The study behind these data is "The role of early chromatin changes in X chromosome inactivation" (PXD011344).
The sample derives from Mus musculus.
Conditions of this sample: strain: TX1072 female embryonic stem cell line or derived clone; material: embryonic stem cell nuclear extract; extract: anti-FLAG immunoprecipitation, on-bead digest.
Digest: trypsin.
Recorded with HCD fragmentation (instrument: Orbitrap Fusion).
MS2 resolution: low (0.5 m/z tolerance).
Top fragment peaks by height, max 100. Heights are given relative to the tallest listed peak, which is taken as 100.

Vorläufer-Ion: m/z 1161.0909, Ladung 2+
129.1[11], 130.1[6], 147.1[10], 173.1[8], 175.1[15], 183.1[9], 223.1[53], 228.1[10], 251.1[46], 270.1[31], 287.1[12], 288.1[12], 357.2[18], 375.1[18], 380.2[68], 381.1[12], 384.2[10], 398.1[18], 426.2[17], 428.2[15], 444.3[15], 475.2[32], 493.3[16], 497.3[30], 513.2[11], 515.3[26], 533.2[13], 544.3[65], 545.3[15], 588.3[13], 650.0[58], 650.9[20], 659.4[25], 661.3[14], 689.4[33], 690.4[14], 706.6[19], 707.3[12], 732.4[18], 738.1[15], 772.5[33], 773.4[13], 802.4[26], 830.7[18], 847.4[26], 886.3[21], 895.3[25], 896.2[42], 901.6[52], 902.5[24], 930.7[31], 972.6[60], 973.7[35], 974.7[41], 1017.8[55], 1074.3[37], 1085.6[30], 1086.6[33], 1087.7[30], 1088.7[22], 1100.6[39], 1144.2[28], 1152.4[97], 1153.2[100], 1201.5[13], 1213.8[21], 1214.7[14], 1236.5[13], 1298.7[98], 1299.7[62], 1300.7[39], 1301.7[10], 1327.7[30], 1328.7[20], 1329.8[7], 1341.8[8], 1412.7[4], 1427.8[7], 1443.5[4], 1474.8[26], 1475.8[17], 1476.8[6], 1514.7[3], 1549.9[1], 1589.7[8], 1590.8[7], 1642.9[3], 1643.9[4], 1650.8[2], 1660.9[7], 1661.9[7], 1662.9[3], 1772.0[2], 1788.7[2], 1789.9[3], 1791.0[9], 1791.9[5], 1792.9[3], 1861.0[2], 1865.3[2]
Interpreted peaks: y1-H2O 129.1, y1 or a2 147.1, b2 175.1, b3-H2O 270.1, b3 288.1, b4-H2O 357.2, b4 375.1, b5-H2O 444.3, b6-H2O 515.3, b6 533.2, y4 544.3, y4 iso1 545.3, y5 659.4, b7 661.3, b8 732.4, y12++ 738.1, y6 772.5, y6 iso1 773.4, b9 847.4, y15++ 895.3, y7 901.6, y7 iso1 902.5, y16++ 930.7, y8 972.6, y8 iso1 973.7, y18++ 1017.8, y19++ 1074.3, y9 1085.6, precursor-H2O++ 1152.4, y10 1213.8, y10 iso1 1214.7, b12 1236.5, y11 1327.7, y11 iso1 1328.7, y12 1474.8, y12 iso1 1475.8, y13 1589.7, y13 iso1 1590.8, y14-H2O 1642.9, y14-NH3 1643.9, y14 1660.9, y14 iso1 1661.9, y15-NH3 1772.0
ID: SSLSSAQADFNQLAELDRQIK, probability 99%
Modified residues: none
Formula: C98H161N29O36
Monoisotopic mass: 2320.1659 Da
Explained intensity: 45%
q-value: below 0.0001
Protein: Spectrin alpha chain, non-erythrocytic 1 (Sptan1, P16546)
Position in protein: 2138-2158
Measured neutral mass: 2320.167 Da
Order taken from the database: R18-K21